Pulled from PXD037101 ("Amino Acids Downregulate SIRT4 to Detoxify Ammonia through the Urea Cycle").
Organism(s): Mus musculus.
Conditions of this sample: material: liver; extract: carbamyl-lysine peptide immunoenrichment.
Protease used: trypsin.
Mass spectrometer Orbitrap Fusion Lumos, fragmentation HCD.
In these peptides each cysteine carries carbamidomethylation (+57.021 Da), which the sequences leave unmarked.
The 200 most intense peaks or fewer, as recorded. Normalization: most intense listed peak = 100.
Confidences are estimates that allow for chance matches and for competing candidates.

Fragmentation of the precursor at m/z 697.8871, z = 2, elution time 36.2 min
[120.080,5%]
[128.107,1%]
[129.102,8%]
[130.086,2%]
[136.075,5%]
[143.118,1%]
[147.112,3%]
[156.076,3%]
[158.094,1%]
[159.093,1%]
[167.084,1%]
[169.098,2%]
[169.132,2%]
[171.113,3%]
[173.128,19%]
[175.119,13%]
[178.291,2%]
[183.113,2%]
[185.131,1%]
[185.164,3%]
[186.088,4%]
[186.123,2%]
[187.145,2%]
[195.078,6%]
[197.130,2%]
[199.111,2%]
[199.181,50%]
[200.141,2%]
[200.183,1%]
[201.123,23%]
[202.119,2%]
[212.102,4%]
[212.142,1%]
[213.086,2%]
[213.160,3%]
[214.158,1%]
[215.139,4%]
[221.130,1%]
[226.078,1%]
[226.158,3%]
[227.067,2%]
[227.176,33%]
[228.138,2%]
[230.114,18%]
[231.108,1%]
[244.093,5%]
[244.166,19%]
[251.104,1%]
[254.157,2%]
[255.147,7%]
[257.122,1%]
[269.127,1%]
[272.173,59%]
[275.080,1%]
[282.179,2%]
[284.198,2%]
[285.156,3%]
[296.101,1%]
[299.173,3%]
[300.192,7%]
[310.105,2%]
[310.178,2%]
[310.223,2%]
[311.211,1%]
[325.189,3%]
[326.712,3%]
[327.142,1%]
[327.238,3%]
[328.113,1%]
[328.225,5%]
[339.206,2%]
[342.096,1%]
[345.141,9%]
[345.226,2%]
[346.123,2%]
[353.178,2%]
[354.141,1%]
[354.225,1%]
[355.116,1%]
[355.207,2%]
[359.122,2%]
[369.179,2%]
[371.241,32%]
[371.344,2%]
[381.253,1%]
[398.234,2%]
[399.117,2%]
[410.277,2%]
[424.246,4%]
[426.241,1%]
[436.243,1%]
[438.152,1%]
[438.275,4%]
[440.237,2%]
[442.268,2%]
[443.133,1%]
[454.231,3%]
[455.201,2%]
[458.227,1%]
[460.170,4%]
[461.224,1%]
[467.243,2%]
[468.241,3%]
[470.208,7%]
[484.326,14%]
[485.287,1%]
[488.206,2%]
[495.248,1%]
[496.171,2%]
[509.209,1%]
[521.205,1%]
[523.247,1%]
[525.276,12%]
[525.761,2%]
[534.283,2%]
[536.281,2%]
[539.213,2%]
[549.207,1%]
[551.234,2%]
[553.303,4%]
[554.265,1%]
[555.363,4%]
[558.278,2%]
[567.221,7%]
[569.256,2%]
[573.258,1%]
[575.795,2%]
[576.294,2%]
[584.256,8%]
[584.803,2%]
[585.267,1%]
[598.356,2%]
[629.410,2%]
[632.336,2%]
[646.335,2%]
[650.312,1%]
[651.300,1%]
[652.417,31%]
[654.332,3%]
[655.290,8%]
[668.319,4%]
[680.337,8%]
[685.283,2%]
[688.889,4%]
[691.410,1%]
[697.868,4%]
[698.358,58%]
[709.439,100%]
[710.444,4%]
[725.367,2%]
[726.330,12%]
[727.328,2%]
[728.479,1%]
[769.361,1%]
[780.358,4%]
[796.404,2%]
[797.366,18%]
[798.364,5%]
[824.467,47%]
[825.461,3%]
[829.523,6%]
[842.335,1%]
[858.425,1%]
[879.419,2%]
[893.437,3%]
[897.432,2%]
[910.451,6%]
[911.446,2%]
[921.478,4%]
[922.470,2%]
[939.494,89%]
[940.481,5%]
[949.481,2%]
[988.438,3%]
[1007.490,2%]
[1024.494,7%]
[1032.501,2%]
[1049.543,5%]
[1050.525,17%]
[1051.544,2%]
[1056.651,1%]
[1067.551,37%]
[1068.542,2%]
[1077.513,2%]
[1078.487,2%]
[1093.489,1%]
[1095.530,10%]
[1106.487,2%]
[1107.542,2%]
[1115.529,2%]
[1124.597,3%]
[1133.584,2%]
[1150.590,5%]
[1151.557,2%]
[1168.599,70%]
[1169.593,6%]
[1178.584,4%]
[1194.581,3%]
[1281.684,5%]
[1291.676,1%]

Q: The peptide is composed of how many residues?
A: 13 residues.

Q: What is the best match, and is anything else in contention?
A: LLTQDDGPALVPR
Assignment confidence: 99%

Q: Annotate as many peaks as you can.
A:
158.094	y1-NH3
169.098	PA internal
175.119	y1
185.131	AL internal
185.164	LV-CO internal
187.145	LT-CO internal
197.130	VP internal
199.181	a2
200.183	a2 M+1
202.119	TQ-CO internal
212.102	TQ-H2O internal
213.160	LV internal
215.139	LT internal
227.176	b2
230.114	TQ internal
244.093	QD internal
255.147	y2-NH3
272.173	y2
284.198	ALV internal
326.712	y6++
328.225	b3
339.206	GPAL internal
345.141	TQD internal
359.122	QDD internal
371.241	y3
381.253	PALV internal
438.275	b4-H2O
458.227	LTQD internal
460.170	TQDD internal
484.326	y4
525.276	y10-H2O++
525.761	y10-NH3++
534.283	y10++
553.303	b5-H2O
555.363	y5
575.795	y11-H2O++
576.294	y11-H2O++ M+1
584.803	y11++
632.336	y12-H2O++
652.417	y6
688.889	precursor-H2O++
709.439	y7
710.444	y7 M+1
726.330	b7-NH3
727.328	b7-NH3 M+1
824.467	y8
893.437	b9-H2O
921.478	y9-H2O
922.470	y9-NH3
939.494	y9
1049.543	y10-H2O
1050.525	y10-NH3
1067.551	y10
1150.590	y11-H2O
1168.599	y11
1169.593	y11 M+1
1281.684	y12
Apparently also in the isolation window: SLVANLAAANCYK, charge 2, m/z 697.86; its peaks: y1 147.112, b2 201.123, b3 300.192, y2 310.178, y3 470.208, y4 584.256, b6 598.356, y5 655.290, y7 797.366, y8 910.451, y9 1024.494, y10 1095.530